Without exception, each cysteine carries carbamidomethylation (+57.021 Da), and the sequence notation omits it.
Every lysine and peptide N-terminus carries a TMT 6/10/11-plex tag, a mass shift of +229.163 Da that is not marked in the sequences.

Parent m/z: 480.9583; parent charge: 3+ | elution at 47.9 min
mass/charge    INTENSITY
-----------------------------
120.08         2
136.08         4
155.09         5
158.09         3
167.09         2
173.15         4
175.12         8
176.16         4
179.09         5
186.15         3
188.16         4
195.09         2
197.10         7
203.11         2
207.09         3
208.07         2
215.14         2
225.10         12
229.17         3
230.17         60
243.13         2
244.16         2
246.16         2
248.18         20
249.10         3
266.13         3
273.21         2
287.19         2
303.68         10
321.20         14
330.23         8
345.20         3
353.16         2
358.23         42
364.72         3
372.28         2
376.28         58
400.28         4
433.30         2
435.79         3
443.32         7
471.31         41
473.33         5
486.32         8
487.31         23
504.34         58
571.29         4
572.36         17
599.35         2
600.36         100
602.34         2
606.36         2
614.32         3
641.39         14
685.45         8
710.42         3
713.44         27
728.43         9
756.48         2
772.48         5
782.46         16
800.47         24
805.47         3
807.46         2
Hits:
1) QLEISHQK (near certain, 99%)
Elemental formula: C58[13C]8H111N15[15N]2O18 | Explained intensity: 81% | Source protein: Alpha-2-macroglobulin receptor-associated protein (Lrpap1, P55302) | Position in protein: 300-307 | Organism: Mus musculus | Precursor neutral mass: 1439.853 Da | Residues whose order the peaks leave open: none
Identified fragments:
376.28	y1
504.34	y2
641.39	y3
321.20	y3^2
728.43	y4
364.72	y4^2
358.23	b1
471.31	b2
600.36	b3
713.44	b4
800.47	b5
486.32	y2-18
487.31	y2-17
244.16	y2-17^2
710.42	y4-18
782.46	b5-18
330.23	a1
443.32	a2
572.36	a3
685.45	a4
772.48	a5
197.10	internal SH-28
207.09	internal SH-18
215.14	internal LE-28
225.10	internal SH
243.13	internal LE
266.13	internal HQ
353.16	internal SHQ
230.17	intact tag

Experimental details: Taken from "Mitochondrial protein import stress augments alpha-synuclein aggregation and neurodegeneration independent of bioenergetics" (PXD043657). This one is from Mus musculus. Sample details: material: spinal cord, Triton X-100 insoluble fraction; extract: 0.5% Triton X-100 insoluble fraction. Proteins were proteolysed with trypsin. Run on Orbitrap Fusion Lumos.